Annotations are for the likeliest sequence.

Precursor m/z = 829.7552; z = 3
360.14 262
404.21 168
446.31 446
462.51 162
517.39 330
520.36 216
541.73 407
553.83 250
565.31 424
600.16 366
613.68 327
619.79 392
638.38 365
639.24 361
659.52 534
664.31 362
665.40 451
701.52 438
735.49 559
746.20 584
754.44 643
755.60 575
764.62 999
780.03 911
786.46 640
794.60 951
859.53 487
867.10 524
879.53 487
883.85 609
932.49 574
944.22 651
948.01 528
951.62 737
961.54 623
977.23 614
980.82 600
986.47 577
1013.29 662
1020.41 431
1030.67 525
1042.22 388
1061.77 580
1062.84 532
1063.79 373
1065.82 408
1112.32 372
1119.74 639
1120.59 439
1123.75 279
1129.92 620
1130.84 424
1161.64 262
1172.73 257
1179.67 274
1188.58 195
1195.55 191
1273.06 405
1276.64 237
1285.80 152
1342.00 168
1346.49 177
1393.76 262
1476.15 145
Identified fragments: y_4+ = 446.31, y_5+ = 517.39, y_6+ = 664.31, b_7+ = 735.49, y_8+ = 879.53, b_9+ = 961.54, b_19++ = 986.47, y_23-H2O++ = 1161.64, b_12+ = 1276.64
Interpretation: FTSGNDILLPAFSSSATNFATLGR
Est. probability: 0.90
Share of listed intensity explained: 14% | Bond coverage: 7 of 23 | Observed mass: 2486.244 Da | Order taken from the database: F1-I7, P10-F12, S13-A16, T17-N18, T21-R24

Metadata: Sample species: Arabidopsis thaliana. Digest: trypsin. The instrument in this experiment was LTQ Orbitrap Velos. MS2 resolution: low (0.5 m/z tolerance).